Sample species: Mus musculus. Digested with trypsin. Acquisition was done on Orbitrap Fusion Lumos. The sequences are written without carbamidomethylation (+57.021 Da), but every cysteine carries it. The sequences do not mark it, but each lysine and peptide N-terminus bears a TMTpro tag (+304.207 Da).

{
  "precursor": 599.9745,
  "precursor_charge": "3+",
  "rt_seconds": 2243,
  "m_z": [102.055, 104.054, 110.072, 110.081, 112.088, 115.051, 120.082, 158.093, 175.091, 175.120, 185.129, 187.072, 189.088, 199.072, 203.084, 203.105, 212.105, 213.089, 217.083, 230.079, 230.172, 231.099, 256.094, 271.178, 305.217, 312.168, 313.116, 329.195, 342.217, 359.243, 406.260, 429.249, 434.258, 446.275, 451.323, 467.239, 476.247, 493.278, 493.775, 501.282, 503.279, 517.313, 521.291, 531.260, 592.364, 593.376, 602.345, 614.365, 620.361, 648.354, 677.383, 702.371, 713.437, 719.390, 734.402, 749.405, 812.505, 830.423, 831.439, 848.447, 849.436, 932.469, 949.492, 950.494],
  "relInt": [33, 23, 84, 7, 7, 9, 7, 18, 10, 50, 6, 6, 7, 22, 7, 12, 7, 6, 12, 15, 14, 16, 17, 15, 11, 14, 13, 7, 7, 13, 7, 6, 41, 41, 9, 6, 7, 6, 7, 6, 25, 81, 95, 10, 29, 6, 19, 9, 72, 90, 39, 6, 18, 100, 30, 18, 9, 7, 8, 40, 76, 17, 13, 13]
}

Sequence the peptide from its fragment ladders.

The precursor ion at m/z 599.9745 carries charge 3+, so its neutral mass is 1796.902 Da.

Reading from the C-terminal end, the y series starts at water plus a proton (19.018):
y1 175.120: +156.102 = R
y3 359.243: +184.123 = possibly A + L/I
y4 446.275: +87.032 = S
y5 517.313: +71.038 = A
y6 648.354: +131.041 = M
y7 719.390: +71.036 = A
y8 848.447: +129.057 = E
y9 949.492: +101.045 = T
Last y ion to whole peptide (MH+): 848.42 = a stretch that the mass alone does not identify

b series, N-terminal residue first, counted from a proton (1.007):
b1 434.258: +433.251 = E with the terminal +304.21
b2 521.291: +87.033 = S
b3 620.361: +99.070 = V
b4 677.383: +57.022 = G
b5 734.402: +57.019 = G
b6 849.436: +115.034 = D
b7 950.494: +101.058 = T

Combined: ESVGGDTEAMAS[184.123]R. These steps give only the mass of each gap.

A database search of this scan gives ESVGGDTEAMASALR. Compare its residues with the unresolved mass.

- AL: calculated 184.121, observed 184.123
Calculated mass 1796.890 Da; observed 1796.902 Da.

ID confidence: 99%
Peak labels: 175.120 y1; 359.243 y3; 446.275 y4; 517.313 y5; 648.354 y6; 719.390 y7; 848.447 y8; 949.492 y9; 434.258 b1; 521.291 b2; 620.361 b3; 677.383 b4; 734.402 b5; 849.436 b6; 950.494 b7; 158.093 y1-NH3; 271.178 y2-NH3; 342.217 y3-NH3; 429.249 y4-NH3; 702.371 y7-NH3; 830.423 y8-H2O; 503.279 b2-H2O; 602.345 b3-H2O; 932.469 b7-H2O; 406.260 a1; 592.364 a3; 115.051 int GG; 175.091 int AM-CO; 185.129 int AL; 189.088 int DT-CO; 199.072 int DT-H2O; 203.084 int AM; 203.105 int TE-CO; 213.089 int TE-H2O; 217.083 int DT; 230.079 int GGD; 231.099 int TE; 102.055 imm(E); 104.054 imm(M); 112.088 imm(R-NH3); 305.217 cleaved tag
Likely also present: LDDTVHVVIATPGR (3+, m/z 599.68): 329.195 y3; 501.282 y5; 614.365 y6; 713.437 y7; 749.405 b4; 812.505 y8